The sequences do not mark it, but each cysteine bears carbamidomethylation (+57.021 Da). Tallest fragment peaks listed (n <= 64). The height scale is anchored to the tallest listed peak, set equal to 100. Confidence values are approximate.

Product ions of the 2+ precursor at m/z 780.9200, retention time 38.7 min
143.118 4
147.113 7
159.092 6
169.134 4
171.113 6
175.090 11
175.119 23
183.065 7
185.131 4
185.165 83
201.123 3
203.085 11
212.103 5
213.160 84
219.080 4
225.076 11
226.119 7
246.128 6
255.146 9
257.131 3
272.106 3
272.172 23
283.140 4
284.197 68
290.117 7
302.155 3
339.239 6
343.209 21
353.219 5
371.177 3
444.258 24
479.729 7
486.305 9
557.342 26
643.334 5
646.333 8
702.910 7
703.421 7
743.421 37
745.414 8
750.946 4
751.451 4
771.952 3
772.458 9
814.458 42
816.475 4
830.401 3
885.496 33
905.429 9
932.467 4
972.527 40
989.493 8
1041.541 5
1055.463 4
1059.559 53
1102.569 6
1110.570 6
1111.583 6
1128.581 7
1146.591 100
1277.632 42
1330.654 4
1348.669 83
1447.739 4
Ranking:
1) IVAMSSSAAWLTAPR, 0.99
Molecular formula: C69H113N19O20S | Monoisotopic mass: 1559.8130 Da | Precursor mass error: +8.0 ppm | Backbone bonds with an ion: 14 of 14
Fragment assignments: [(143.118, "int. VA-CO"), (159.092, "Imm-W"), (171.113, "int. VA"), (175.090, "int. AM-CO"), (175.119, "y1"), (185.165, "a2"), (203.085, "int. AM"), (213.160, "b2"), (219.080, "int. MS"), (255.146, "y2-NH3"), (272.106, "int. AMS-H2O"), (272.172, "y2"), (284.197, "b3"), (290.117, "int. AMS"), (302.155, "int. VAM"), (343.209, "y3"), (444.258, "y4"), (557.342, "y5"), (743.421, "y6"), (814.458, "y7"), (885.496, "y8"), (972.527, "y9"), (1041.541, "y10-H2O"), (1059.559, "y10"), (1128.581, "y11-H2O"), (1146.591, "y11"), (1277.632, "y12"), (1330.654, "y13-H2O"), (1348.669, "y13"), (1447.739, "y14")]

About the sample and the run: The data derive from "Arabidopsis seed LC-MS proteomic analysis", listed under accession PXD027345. The sample originates from Arabidopsis thaliana. Protease used: trypsin. Spectra were recorded on Q Exactive HF using HCD fragmentation.